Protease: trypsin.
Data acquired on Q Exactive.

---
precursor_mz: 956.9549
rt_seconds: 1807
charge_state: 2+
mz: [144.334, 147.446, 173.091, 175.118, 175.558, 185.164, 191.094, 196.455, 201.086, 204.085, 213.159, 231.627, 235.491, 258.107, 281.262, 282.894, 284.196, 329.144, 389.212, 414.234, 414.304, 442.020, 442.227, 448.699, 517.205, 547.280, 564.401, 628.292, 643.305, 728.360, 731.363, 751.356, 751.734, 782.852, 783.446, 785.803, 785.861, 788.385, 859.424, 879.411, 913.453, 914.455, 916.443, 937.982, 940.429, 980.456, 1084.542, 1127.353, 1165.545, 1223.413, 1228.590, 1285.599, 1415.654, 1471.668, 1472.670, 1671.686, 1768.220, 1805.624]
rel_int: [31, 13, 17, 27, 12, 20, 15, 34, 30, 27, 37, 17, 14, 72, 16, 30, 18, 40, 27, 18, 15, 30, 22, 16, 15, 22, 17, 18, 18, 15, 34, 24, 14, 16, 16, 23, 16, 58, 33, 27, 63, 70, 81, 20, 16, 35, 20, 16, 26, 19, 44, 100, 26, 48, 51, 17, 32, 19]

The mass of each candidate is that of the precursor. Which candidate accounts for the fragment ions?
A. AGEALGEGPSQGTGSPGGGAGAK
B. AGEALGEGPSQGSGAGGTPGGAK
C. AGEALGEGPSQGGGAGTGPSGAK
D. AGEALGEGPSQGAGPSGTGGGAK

The answer is D, AGEALGEGPSQGAGPSGTGGGAK. The b and y ion matches total 10 for A, 10 for B, 10 for C and 14 for D.

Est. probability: 0.99
Interpreted peaks:
* 258.11 = b3
* 329.14 = b4
* 389.21 = y5
* 414.23 = a5
* 442.23 = b5
* 547.28 = y7
* 628.29 = b7
* 643.31 = y16++
* 731.36 = y9
* 788.39 = y10
* 859.42 = y11
* 916.44 = y12
* 1228.59 = y15
* 1285.60 = y16
* 1471.67 = y18
* 1472.67 = y18 iso1